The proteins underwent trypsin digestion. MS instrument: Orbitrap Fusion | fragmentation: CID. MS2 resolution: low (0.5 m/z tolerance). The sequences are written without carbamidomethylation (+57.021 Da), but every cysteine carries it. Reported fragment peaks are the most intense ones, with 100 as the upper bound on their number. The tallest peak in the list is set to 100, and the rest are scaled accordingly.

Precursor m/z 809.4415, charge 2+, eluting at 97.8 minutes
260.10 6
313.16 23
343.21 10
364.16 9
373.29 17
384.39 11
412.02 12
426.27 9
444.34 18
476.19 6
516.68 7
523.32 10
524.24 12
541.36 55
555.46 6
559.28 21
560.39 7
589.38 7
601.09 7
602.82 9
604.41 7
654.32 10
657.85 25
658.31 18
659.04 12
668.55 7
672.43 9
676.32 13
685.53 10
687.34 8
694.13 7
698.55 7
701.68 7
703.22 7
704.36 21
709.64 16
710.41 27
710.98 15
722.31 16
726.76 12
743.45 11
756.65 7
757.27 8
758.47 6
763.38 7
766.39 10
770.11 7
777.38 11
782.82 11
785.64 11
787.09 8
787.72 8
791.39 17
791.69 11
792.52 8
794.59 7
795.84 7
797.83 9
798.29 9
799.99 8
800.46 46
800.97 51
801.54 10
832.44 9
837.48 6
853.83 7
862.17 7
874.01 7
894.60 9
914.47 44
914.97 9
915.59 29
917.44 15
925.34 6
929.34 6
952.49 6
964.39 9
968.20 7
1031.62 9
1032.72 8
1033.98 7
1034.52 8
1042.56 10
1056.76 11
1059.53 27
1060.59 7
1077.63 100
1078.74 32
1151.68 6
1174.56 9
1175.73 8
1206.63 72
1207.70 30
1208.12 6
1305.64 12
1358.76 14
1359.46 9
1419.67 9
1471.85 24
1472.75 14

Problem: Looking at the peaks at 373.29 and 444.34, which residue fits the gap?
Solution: The observed gap, 71.05, agrees with the residue mass of alanine (A), 71.04.

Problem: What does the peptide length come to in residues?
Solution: A total of 14 residues.

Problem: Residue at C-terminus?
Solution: Lysine, symbol K.

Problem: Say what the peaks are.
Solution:
| m/z | ion |
|---|---|
| 260.10 | y2 |
| 373.29 | y3 |
| 444.34 | y4 |
| 559.28 | y5 |
| 672.43 | y6 |
| 914.47 | y8 |
| 1077.63 | y9 |
| 1206.63 | y10 |
| 1305.64 | y11 |
| 1419.67 | y12 |
| 710.41 | y12^2+ |
| 313.16 | b3 |
| 541.36 | b5 |
| 704.36 | b6 |
| 1059.53 | b9 |
| 1174.56 | b10 |
| 1358.76 | b12 |
| 1471.85 | b13 |
| 426.27 | y4-H2O |
| 523.32 | b5-H2O |
| 524.24 | b5-NH3 |
| 687.34 | b6-NH3 |
| 929.34 | b8-NH3 |
| 1042.56 | b9-NH3 |
| 676.32 | a6 |
| 560.39 | y5 isotope |
| 1078.74 | y9 isotope |
| 1175.73 | b10 isotope |
| 1207.70 | y10 isotope |
| 1472.75 | b13 isotope |

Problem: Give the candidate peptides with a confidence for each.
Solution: VVNVEYNQLDALIK
How sure: 0.99